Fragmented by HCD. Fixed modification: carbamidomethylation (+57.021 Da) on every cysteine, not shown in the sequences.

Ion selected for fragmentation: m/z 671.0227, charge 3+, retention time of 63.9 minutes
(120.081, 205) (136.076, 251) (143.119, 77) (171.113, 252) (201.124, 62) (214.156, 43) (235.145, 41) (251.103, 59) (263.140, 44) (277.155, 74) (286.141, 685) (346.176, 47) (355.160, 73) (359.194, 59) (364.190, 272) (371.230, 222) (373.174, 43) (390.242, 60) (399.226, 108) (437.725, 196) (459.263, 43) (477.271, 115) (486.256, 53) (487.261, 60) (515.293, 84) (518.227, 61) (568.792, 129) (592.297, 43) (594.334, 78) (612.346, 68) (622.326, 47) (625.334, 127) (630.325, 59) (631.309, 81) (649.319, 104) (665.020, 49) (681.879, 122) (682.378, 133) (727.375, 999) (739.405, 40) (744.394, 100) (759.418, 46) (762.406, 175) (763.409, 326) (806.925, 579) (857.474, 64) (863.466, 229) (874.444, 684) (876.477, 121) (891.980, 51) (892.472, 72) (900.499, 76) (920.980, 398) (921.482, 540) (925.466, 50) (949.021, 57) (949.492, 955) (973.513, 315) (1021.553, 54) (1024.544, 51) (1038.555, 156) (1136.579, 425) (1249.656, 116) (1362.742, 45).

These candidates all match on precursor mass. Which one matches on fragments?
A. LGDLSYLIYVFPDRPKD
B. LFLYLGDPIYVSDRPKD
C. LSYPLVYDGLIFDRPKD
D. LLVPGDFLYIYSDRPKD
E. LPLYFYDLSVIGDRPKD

Final answer: A, LGDLSYLIYVFPDRPKD. The counts of b and y ions that match are 27 for A, 4 for B, 6 for C, 4 for D and 4 for E.

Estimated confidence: almost certain, 99%
Peak assignments: y3 (359.194), y4 (515.293), y5 (630.325), y6 (727.375), y6 2+ (364.190), y7 (874.444), y7 2+ (437.725), y8 (973.513), y8 2+ (487.261), y9 (1136.579), y9 2+ (568.792), y10 (1249.656), y10 2+ (625.334), y11 (1362.742), y11 2+ (681.879), y12 2+ (763.409), y13 2+ (806.925), y14 2+ (863.466), y15 2+ (920.980), y16 2+ (949.492), b2 (171.113), b3 (286.141), b4 (399.226), b5 (486.256), b6 (649.319), b7 (762.406), b9 (1038.555), b6-H2O (631.309), b7-H2O (744.394), b8-H2O (857.474), a2 (143.119), a4 (371.230), precursor-H2O 3+ (665.020), LS internal (201.124), YV-CO internal (235.145), SY internal (251.103), YV internal (263.140), YL internal (277.155), GDLS internal (373.174), YLI internal (390.242), LSYL internal (477.271), PDRPK internal (594.334), imm(F) (120.081), imm(Y) (136.076), y11 2+ isotope (682.378), y15 2+ isotope (921.482)